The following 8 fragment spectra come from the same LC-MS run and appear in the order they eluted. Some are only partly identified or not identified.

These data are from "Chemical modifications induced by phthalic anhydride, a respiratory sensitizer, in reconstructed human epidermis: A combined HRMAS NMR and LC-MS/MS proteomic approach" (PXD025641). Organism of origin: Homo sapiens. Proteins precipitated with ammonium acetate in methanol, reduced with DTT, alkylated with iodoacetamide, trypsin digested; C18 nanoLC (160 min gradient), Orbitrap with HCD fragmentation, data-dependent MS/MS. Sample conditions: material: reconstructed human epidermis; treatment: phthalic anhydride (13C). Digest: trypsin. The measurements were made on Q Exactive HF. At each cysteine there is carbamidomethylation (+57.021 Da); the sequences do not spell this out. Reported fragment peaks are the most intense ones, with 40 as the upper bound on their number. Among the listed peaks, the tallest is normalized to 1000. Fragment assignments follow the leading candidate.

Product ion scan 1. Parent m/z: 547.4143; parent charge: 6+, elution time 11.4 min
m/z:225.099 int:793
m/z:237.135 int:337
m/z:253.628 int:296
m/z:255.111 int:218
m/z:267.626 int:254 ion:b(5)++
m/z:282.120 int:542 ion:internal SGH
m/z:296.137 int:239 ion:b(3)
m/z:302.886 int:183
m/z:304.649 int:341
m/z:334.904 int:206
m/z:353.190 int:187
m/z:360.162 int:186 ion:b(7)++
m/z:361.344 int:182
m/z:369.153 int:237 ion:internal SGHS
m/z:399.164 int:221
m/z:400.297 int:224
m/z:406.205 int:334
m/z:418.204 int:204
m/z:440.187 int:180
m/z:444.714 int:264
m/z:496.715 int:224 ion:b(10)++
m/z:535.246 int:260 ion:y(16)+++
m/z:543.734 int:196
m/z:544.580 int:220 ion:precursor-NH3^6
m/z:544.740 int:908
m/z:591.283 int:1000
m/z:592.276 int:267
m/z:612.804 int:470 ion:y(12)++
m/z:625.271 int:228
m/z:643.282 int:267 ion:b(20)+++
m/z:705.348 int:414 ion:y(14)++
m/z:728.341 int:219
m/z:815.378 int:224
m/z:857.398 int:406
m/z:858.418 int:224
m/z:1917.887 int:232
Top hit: HGTTHGQTGDTSGHSQSGHGQSTQSGSSTTGRR
Confidence: probable, 90%
Alternatives: n/a

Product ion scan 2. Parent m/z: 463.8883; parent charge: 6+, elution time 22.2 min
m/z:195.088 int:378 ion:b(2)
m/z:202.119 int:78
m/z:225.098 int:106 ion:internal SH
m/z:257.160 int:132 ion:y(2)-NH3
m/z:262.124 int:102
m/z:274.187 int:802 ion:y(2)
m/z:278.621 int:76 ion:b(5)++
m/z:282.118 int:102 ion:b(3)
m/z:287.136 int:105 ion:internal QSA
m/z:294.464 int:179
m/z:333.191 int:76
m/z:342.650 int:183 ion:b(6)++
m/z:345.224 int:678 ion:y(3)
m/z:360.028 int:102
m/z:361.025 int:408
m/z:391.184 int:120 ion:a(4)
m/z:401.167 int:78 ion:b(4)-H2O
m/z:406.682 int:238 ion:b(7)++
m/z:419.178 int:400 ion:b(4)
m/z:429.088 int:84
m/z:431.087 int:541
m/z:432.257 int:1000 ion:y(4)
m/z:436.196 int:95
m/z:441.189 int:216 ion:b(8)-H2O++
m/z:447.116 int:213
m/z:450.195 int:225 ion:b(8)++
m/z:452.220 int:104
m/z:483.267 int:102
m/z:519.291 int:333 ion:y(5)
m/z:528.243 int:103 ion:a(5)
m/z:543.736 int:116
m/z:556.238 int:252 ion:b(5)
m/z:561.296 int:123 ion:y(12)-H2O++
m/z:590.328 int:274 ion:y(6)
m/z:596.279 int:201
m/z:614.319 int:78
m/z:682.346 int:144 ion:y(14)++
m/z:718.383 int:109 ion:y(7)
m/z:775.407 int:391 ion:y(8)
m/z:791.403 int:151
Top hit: HGSHHQQSADSSRHSGIGHGQASSAVR
Confidence: secure, 99%
Alternatives: n/a

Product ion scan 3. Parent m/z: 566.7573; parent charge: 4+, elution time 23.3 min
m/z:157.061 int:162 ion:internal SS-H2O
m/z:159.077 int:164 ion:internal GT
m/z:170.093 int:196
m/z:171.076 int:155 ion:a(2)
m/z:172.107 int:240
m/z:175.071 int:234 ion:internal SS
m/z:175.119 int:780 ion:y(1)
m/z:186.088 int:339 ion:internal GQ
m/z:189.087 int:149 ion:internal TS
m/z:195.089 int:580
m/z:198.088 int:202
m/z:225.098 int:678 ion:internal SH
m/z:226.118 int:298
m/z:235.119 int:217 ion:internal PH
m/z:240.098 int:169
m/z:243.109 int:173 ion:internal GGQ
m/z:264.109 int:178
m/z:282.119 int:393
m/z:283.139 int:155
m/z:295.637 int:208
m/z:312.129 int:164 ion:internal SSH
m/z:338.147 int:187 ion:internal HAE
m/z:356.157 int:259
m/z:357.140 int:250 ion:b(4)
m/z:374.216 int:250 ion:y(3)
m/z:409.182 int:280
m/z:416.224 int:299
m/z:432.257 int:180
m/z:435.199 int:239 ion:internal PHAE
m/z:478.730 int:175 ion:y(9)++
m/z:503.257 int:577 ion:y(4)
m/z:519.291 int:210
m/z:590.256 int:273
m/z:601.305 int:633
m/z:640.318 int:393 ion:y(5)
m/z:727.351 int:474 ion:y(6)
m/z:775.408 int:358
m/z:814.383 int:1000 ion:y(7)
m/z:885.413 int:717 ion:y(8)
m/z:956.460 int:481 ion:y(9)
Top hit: [Gln->pyro-Glu]-QSGTPHAETSSGGQAASSHEQAR
Confidence: probable, 90%
Alternatives: n/a

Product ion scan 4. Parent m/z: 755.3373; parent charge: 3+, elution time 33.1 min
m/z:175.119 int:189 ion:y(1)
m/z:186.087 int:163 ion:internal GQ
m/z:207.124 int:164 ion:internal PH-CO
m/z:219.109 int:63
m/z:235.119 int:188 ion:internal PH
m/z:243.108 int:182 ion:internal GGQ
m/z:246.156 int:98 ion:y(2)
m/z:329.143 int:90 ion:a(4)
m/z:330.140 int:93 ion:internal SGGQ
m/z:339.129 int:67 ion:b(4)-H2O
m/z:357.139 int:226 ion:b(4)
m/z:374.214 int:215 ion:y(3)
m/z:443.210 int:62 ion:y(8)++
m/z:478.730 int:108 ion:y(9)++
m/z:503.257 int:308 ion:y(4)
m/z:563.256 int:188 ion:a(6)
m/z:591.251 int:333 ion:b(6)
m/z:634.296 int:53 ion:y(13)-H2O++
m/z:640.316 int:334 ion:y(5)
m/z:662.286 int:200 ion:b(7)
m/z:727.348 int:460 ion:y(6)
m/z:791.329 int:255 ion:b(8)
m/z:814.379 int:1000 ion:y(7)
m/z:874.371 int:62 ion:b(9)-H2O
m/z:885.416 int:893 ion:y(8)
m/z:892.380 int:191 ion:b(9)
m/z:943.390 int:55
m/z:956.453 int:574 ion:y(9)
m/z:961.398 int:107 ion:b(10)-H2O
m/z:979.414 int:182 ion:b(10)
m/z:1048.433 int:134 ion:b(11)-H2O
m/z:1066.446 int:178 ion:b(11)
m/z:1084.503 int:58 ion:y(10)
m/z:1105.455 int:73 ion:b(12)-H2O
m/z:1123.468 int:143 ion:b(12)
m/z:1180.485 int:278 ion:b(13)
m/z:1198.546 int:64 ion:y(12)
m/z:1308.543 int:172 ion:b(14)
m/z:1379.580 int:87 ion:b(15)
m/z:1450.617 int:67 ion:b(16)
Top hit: [Gln->pyro-Glu]-QSGTPHAETSSGGQAASSHEQAR
Confidence: secure, 99%
Alternatives: n/a

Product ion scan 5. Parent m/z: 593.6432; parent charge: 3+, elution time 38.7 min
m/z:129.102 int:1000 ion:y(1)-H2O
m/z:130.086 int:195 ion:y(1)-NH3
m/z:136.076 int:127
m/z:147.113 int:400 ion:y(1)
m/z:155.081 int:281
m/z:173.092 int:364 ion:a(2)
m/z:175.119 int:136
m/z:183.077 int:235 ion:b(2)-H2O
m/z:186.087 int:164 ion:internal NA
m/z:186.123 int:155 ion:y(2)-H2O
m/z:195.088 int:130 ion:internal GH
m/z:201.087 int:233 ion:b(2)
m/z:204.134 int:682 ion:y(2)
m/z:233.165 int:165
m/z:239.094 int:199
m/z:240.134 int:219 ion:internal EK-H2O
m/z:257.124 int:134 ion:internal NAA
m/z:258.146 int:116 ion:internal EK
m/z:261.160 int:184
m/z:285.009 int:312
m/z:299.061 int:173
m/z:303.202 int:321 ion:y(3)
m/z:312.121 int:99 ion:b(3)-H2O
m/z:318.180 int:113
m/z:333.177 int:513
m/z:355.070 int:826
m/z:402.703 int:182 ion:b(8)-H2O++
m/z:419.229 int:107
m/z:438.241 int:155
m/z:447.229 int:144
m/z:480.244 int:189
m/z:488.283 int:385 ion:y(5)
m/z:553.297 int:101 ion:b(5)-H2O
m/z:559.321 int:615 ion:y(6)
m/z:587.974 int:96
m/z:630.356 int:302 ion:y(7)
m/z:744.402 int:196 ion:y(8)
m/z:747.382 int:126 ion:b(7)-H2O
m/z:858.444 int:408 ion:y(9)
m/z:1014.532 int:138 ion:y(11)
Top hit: EAEKLGHGVNNAAGQVGK
Confidence: secure, 99%
Alternatives: n/a

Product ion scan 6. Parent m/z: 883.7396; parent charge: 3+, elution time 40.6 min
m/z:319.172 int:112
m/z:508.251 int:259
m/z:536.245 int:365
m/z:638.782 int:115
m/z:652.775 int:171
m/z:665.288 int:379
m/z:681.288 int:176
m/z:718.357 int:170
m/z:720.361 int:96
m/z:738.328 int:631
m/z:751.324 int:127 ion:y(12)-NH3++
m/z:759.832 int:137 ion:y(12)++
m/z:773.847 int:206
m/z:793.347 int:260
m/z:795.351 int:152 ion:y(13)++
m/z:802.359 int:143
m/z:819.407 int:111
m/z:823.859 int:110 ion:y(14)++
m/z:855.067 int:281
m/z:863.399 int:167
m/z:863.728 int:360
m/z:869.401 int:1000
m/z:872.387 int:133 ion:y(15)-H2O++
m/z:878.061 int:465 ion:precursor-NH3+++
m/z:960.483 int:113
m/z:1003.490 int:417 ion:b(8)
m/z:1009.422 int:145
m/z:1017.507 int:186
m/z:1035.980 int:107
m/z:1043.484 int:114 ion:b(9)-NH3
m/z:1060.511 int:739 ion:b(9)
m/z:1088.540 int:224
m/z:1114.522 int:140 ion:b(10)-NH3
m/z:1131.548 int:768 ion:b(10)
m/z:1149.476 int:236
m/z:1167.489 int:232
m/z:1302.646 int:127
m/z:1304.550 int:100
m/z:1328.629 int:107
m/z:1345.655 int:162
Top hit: ELRDFNLDGAPYGYTPFCDSRR
Confidence: uncertain, 60%
Alternatives: n/a

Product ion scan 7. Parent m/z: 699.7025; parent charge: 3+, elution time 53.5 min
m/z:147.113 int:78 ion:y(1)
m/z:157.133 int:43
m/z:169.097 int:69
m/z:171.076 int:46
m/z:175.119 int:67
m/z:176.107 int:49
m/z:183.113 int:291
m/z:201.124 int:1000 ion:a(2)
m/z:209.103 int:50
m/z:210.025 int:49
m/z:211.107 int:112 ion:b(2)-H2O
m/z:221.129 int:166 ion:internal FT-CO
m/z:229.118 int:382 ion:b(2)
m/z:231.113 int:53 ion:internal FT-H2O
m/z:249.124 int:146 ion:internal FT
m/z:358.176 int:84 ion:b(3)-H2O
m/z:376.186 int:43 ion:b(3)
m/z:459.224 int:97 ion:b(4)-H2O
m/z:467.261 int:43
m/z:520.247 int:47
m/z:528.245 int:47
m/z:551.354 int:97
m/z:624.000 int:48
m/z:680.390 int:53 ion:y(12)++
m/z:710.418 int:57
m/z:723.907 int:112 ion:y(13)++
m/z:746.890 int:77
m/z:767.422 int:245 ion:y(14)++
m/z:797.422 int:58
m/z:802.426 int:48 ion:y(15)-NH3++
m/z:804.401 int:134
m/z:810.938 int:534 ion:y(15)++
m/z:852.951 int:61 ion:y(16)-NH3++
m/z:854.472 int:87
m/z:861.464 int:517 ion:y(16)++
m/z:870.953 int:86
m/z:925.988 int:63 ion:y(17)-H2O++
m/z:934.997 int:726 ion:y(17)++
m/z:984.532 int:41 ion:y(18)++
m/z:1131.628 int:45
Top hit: EVFTSSSSSSSRQTRPILK
Confidence: probable, 90%
Alternatives: n/a

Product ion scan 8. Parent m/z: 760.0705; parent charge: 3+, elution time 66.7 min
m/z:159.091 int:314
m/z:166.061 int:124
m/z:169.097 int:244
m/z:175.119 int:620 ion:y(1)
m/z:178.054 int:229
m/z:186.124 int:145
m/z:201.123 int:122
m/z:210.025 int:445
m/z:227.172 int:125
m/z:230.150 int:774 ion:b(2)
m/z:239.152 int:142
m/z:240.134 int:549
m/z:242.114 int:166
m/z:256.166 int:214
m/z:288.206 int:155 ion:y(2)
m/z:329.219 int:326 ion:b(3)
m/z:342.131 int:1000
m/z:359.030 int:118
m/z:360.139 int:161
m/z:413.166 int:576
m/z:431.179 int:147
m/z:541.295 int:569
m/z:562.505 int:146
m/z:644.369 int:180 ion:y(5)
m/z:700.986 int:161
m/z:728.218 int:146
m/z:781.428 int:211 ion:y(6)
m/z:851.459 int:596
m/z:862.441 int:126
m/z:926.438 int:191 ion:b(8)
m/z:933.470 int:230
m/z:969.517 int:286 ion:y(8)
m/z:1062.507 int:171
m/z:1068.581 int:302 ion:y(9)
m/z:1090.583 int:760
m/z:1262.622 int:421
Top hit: TKVMDVHDGKVVSTHEQVLR
Confidence: probable, 90%
Alternatives: n/a